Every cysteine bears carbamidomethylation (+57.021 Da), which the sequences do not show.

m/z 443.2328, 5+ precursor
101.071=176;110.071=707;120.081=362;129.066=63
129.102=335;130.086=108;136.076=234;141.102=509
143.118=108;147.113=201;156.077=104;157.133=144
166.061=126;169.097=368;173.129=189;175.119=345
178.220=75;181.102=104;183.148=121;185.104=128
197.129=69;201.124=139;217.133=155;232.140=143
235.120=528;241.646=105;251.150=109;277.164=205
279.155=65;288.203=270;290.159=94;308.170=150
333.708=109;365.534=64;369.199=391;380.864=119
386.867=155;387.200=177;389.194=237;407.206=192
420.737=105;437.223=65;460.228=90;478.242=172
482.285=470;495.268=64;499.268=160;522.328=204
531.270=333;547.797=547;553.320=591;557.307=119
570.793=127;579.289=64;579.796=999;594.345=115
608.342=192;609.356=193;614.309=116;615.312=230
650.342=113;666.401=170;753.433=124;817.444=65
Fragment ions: 101.071 = immonium Q, 110.071 = immonium H, 120.081 = immonium F, 173.129 = internal-SL-CO, 175.119 = y1, 185.104 = y3^2+, 201.124 = internal-SL, 232.140 = y2, 235.120 = b2, 241.646 = y4^2+, 251.150 = internal-LH, 277.164 = y5^2+, 308.170 = internal-GLH, 333.708 = y6^2+, 369.199 = y3, 389.194 = b4-H2O, 407.206 = b4, 420.737 = y8^2+, 460.228 = b5-H2O, 478.242 = b5, 482.285 = y4, 495.268 = internal-LHPF, 553.320 = y5, 570.793 = b11-NH3^2+, 579.289 = b11^2+, 614.309 = b12-NH3^2+, 615.312 = b18^3+, 650.342 = y12^2+, 666.401 = y6, 753.433 = y7
Peptide candidates:
  PHATAQGLHPFSQSSLALHGR - near certain, 99%
Molecular formula: C97H150N32O28
Calculated monoisotopic mass: 2211.1297 Da
Error: -1.0 ppm
Intensity explained: 50%
Backbone bonds with an ion: 13 of 20
Peptide ends: one end was not made by the enzyme
Order not fixed by the main ion series: P1-H2, A3-T4, Q6-H9, P10-F11, S12-Q13

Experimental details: Recorded for this sample: run type: standard; material: synthetic tryptic peptide pool. For these measurements the instrument was Orbitrap Fusion ETD and fragmentation was done by HCD. No biological sample was used; the peptides were synthesised.